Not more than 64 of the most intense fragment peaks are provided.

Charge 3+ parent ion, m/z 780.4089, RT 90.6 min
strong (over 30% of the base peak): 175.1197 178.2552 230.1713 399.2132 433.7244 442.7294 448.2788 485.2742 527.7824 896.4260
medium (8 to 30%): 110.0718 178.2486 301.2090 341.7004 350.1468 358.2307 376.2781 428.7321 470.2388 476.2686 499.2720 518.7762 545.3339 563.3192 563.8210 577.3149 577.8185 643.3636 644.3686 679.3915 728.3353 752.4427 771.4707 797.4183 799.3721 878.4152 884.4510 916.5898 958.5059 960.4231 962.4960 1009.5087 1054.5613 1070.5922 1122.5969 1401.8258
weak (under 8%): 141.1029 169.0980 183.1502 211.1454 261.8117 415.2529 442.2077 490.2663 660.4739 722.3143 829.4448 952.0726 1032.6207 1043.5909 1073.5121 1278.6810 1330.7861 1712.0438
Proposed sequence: [TMT6plex]-AFPHN[Deamidated]SIGVILPAGSNPM[Oxidation]DR
Confidence: very likely
Modified residues: a TMT 6/10/11-plex tag on the N-terminus, deamidation on N5 and oxidation on M18; Formula: C100[13C]4H164N27[15N]O31S; Error: +4.5 ppm; Share of listed intensity explained: 64%; Cleavages seen: 12 of 19; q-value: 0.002; Source protein: NH(3)-dependent NAD(+) synthetase (nadE, B8FWX5); Taxon: Desulfitobacterium hafniense; Observed mass: 2338.205 Da; Residues whose order the peaks leave open: P12-D19
Marked peaks: y1 at 175.1197, y9 at 960.4231, y10 at 1073.5121, b1 at 301.2090, b2 at 448.2788, b3 at 545.3339, b4^2 at 341.7004, b5 at 797.4183, b5^2 at 399.2132, b6 at 884.4510, b6^2 at 442.7294, b7^2 at 499.2720, b8 at 1054.5613, b8^2 at 527.7824, b9^2 at 577.3149, y4-CH4SO at 470.2388, y7-CH4SO at 728.3353, y8-CH4SO at 799.3721, y9-CH4SO at 896.4260, y10-CH4SO at 1009.5087, y11-CH4SO at 1122.5969, y13-CH4SO at 1278.6810, b6-H2O^2 at 433.7244, b7-H2O^2 at 490.2663, b8-H2O^2 at 518.7762, int PA-CO at 141.1029, int PA at 169.0980, int LP-CO at 183.1502, int LP at 211.1454, int PHN[Deamidated] at 350.1468, H immonium at 110.0718, cleaved tag at 230.1713, b9^2+i at 577.8185

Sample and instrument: The sample was sourced from Desulfitobacterium hafniense DCB-2. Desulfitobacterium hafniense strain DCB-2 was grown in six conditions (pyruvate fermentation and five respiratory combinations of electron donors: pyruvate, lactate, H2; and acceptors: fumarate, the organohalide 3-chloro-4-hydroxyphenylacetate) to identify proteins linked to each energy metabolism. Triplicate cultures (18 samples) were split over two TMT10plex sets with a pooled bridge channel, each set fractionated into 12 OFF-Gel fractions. Conditions of this sample: strain: DCB-2; material: cells; extract: OFF-Gel peptide fraction; fraction: 04. Cleaved with trypsin. Instrument and fragmentation method: Orbitrap Fusion Lumos, HCD.